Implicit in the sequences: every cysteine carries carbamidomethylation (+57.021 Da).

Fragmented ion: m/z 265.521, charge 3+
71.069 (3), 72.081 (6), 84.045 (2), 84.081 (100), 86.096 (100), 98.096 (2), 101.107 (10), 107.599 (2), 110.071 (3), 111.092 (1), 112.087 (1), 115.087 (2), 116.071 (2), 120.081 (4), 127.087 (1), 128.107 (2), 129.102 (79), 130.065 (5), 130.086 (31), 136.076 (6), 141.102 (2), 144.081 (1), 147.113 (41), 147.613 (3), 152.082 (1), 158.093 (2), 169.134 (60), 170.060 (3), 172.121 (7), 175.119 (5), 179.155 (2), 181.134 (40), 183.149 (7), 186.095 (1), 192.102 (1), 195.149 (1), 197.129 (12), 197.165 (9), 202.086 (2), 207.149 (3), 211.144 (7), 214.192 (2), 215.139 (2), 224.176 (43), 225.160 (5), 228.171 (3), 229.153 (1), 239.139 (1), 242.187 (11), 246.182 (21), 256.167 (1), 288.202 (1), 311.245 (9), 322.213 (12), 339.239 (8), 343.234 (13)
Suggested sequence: KLPLPVK
Estimated confidence: probable, 90%
PTMs: none
Chemical formula: C39H71N9O8
Share of listed intensity explained: 84%
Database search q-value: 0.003
Precursor neutral mass: 793.541 Da
Order not fixed by the main ion series: K1-L2
Annotation: {"Imm-L/I": 86.096, "Imm-K-NH3": 84.081, "y1-H2O": 129.102, "PV-CO internal": 169.134, "b2-H2O": 224.176, "y1": 147.113, "y1-NH3": 130.086, "y2": 246.182, "y3": 343.234, "b3-NH3": 322.213, "PV internal": 197.129, "b2": 242.187, "a1": 101.107, "a3": 311.245, "b3": 339.239, "LP internal": 211.144, "LP-CO internal": 183.149, "y3^2": 172.121, "Imm-V": 72.081, "b2-NH3": 225.160, "y2-H2O": 228.171, "a2": 214.192, "y2-NH3": 229.153}

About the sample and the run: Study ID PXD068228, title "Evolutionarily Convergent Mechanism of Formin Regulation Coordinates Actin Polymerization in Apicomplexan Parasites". Taxonomy: Toxoplasma gondii ME49. Conditions of this sample: strain: ME49; extract: in-gel tryptic digest. Digestion of the proteins employed trypsin. Instrument | Orbitrap Eclipse.